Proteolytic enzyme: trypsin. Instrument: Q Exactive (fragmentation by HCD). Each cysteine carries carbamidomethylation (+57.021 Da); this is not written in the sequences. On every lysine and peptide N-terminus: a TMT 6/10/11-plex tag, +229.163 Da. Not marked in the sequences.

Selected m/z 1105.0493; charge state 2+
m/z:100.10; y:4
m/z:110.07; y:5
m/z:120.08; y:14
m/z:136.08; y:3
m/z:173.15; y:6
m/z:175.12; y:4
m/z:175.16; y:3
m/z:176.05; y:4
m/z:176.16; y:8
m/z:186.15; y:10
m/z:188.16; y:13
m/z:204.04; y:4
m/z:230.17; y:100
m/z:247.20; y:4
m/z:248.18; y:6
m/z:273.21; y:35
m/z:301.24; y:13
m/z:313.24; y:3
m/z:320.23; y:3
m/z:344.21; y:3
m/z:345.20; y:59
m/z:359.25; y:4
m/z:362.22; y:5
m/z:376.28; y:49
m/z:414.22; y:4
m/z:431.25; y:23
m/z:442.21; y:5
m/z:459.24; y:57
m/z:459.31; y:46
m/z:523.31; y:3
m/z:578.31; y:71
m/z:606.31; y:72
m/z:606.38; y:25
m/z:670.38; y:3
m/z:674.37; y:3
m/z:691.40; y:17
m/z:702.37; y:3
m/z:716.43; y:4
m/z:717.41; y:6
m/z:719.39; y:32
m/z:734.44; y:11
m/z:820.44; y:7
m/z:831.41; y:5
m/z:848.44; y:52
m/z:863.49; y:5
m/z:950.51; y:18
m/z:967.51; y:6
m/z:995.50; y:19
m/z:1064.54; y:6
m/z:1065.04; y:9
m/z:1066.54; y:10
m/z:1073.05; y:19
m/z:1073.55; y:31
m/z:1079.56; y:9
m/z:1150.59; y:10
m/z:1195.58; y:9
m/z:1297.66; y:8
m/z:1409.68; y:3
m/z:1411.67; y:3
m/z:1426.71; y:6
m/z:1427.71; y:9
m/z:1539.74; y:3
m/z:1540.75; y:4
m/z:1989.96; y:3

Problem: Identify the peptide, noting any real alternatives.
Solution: DNFIEFAESEQFM[Oxidation]K
Confidence: firm, 99%

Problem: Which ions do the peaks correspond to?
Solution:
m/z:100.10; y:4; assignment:none
m/z:110.07; y:5; assignment:none
m/z:120.08; y:14; assignment:F immonium
m/z:136.08; y:3; assignment:none
m/z:173.15; y:6; assignment:none
m/z:175.12; y:4; assignment:none
m/z:175.16; y:3; assignment:none
m/z:176.05; y:4; assignment:none
m/z:176.16; y:8; assignment:none
m/z:186.15; y:10; assignment:none
m/z:188.16; y:13; assignment:none
m/z:204.04; y:4; assignment:none
m/z:230.17; y:100; assignment:tag ion
m/z:247.20; y:4; assignment:none
m/z:248.18; y:6; assignment:none
m/z:273.21; y:35; assignment:none
m/z:301.24; y:13; assignment:none
m/z:313.24; y:3; assignment:none
m/z:320.23; y:3; assignment:none
m/z:344.21; y:3; assignment:none
m/z:345.20; y:59; assignment:b1+
m/z:359.25; y:4; assignment:y1-NH3+
m/z:362.22; y:5; assignment:none
m/z:376.28; y:49; assignment:y1+
m/z:414.22; y:4; assignment:none
m/z:431.25; y:23; assignment:a2+
m/z:442.21; y:5; assignment:b2-NH3+
m/z:459.24; y:57; assignment:b2+
m/z:459.31; y:46; assignment:y2-CH4SO+
m/z:523.31; y:3; assignment:y2+
m/z:578.31; y:71; assignment:a3+
m/z:606.31; y:72; assignment:b3+
m/z:606.38; y:25; assignment:y3-CH4SO+
m/z:670.38; y:3; assignment:y3+
m/z:674.37; y:3; assignment:none
m/z:691.40; y:17; assignment:a4+
m/z:702.37; y:3; assignment:b4-NH3+
m/z:716.43; y:4; assignment:none
m/z:717.41; y:6; assignment:none
m/z:719.39; y:32; assignment:b4+
m/z:734.44; y:11; assignment:y4-CH4SO+
m/z:820.44; y:7; assignment:a5+
m/z:831.41; y:5; assignment:b5-NH3+
m/z:848.44; y:52; assignment:b5+
m/z:863.49; y:5; assignment:y5-CH4SO+
m/z:950.51; y:18; assignment:y6-CH4SO+
m/z:967.51; y:6; assignment:a6+
m/z:995.50; y:19; assignment:b6+
m/z:1064.54; y:6; assignment:none
m/z:1065.04; y:9; assignment:none
m/z:1066.54; y:10; assignment:b7+
m/z:1073.05; y:19; assignment:precursor-CH4SO++
m/z:1073.55; y:31; assignment:precursor-CH4SO++ M+1
m/z:1079.56; y:9; assignment:y7-CH4SO+
m/z:1150.59; y:10; assignment:y8-CH4SO+
m/z:1195.58; y:9; assignment:b8+
m/z:1297.66; y:8; assignment:y9-CH4SO+
m/z:1409.68; y:3; assignment:none
m/z:1411.67; y:3; assignment:b10+
m/z:1426.71; y:6; assignment:y10-CH4SO+
m/z:1427.71; y:9; assignment:y10-CH4SO+ M+1
m/z:1539.74; y:3; assignment:none
m/z:1540.75; y:4; assignment:none
m/z:1989.96; y:3; assignment:none

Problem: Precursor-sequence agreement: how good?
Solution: The calculated value is m/z 1105.0480, and the resulting error is +1.2 ppm.